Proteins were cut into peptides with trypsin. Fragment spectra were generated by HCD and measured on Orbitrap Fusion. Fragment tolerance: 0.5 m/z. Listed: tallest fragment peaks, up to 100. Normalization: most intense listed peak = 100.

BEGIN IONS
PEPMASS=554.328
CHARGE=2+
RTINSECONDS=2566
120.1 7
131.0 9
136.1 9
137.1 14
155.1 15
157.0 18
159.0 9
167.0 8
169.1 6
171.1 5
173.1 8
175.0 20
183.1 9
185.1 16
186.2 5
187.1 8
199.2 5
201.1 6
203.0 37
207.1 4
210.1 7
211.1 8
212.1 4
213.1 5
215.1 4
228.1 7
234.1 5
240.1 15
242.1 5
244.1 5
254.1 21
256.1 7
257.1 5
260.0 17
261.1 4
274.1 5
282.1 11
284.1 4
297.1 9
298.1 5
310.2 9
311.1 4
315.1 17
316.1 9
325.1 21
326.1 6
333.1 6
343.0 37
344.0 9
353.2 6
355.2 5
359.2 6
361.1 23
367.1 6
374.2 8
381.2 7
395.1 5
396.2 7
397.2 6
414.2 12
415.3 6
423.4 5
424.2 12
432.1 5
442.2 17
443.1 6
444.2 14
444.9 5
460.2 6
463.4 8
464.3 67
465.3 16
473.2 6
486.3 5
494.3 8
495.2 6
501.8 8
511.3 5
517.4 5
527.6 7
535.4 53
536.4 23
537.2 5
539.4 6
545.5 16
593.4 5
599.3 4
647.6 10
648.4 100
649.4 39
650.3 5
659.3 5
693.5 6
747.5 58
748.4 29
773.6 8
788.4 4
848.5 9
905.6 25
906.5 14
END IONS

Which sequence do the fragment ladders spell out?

The neutral mass of the precursor (m/z 554.328, 2+) is 1106.641 Da.

y ladder as read from the C-terminus, with water plus a proton (19.018) as the base:
y? 155.1: +136.1 = a gap (residues unknown)
y? 254.1: +99.0 = V
y? 464.3: +210.2 = a gap that could be L/I + P
y? 535.4: +71.1 = A
y? 648.4: +113.0 = L/I
y? 747.5: +99.1 = V
y? 848.5: +101.0 = T
y? 905.6: +57.1 = G
Gap from the last y ion to MH+: 202.0 = a gap that could be A + M, or D + S, or T + T

From a start of one proton (1.007), the b ions read from the N-terminal end:
b2 203.0: +202.0 = a gap that could be A + M, or D + S, or T + T
b3 260.0: +57.0 = G
b4 361.1: +101.1 = T
b5 460.2: +99.1 = V

From these steps alone: <gap 202.0>GTVLA<gap 210.2>V<gap 136.1>. I and L are not distinguished.

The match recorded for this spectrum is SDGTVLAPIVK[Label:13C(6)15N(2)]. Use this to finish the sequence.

SD accounts for the 202.0 gap (calc. 202.059).
PI accounts for the 210.2 gap (calc. 210.137).
K[Label:13C(6)15N(2)] accounts for the 136.1 gap (calc. 136.109).
Peptide mass: 1106.643 Da (calculated).

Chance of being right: 99%
Ion assignments: 648.4: y6+, 464.3: y4+, 747.5: y7+, 535.4: y5+, 649.4: y6+ 13C, 343.0: b4-H2O+, 203.0: b2+, 748.4: y7+ 13C, 905.6: y9+, 536.4: y5+ 13C, 361.1: b4+, 254.1: y2+, 175.0: a2+, 442.2: b5-H2O+, 260.0: b3+, 185.1: b2-H2O+, 465.3: y4+ 13C, 545.5: p-H2O++, 155.1: y1+, 906.5: y9+ 13C, 137.1: y1-H2O+, 848.5: y8+, 333.1: a4+, 443.1: b5-H2O+ 13C, 460.2: b5+, 242.1: b3-H2O+